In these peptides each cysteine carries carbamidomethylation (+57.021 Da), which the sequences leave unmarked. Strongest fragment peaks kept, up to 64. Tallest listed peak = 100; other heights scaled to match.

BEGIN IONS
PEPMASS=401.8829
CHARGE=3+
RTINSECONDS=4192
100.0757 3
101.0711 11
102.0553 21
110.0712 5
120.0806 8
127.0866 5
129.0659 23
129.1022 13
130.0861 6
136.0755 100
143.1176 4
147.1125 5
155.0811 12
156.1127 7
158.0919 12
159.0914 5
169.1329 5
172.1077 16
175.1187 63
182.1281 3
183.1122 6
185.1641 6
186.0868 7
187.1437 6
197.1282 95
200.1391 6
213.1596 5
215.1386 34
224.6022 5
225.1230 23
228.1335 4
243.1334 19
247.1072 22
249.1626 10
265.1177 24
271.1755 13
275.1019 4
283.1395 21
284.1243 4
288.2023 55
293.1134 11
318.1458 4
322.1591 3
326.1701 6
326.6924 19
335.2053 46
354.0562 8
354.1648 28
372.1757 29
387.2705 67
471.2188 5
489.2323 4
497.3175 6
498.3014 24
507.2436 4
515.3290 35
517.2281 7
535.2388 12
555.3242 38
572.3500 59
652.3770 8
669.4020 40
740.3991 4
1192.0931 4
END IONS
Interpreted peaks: 175.1187 -> y1, 288.2023 -> y2, 387.2705 -> y3, 515.3290 -> y4, 572.3500 -> y5, 669.4020 -> y6, 335.2053 -> y6(2+), 243.1334 -> b2, 372.1757 -> b3, 535.2388 -> b4, 158.0919 -> y1-17, 271.1755 -> y2-17, 497.3175 -> y4-18, 498.3014 -> y4-17, 555.3242 -> y5-17, 652.3770 -> y6-17, 326.6924 -> y6-17(2+), 225.1230 -> b2-18, 354.1648 -> b3-18, 517.2281 -> b4-18, 102.0553 -> a1, 215.1386 -> a2, 507.2436 -> a4, 127.0866 -> internal-PG-28, 155.0811 -> internal-PG, 185.1641 -> internal-VL-28, 186.0868 -> internal-GQ, 200.1391 -> internal-QV-28, 213.1596 -> internal-VL, 228.1335 -> internal-QV, 265.1177 -> internal-EY-28, 275.1019 -> internal-EY-18, 283.1395 -> internal-PGQ, 293.1134 -> internal-EY, 318.1458 -> internal-YPG, 101.0711 -> imm. Q, 136.0755 -> imm. Y
Candidates, best first:
  EIEYPGQVLR (prob. 99%)
PTMs: none | Molecular formula: C54H86N14O17 | Theoretical neutral mass: 1202.6295 Da | Mass error: -2.2 ppm | Share of listed intensity explained: 76% | Bond coverage: 8 of 9 | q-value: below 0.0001

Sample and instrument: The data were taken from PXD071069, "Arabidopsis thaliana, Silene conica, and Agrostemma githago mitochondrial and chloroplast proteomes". Sample conditions: organism: Arabidopsis thaliana; strain: Col-0; material: purified chloroplasts from rosette leaves; time: about 9 weeks after sowing; medium: potting mix, short day (10 h light); extract: PreOmics iST lysis, S-trap tryptic digest. The peptides come from proteins digested with trypsin. Instrument: Q Exactive HF (fragmentation by HCD).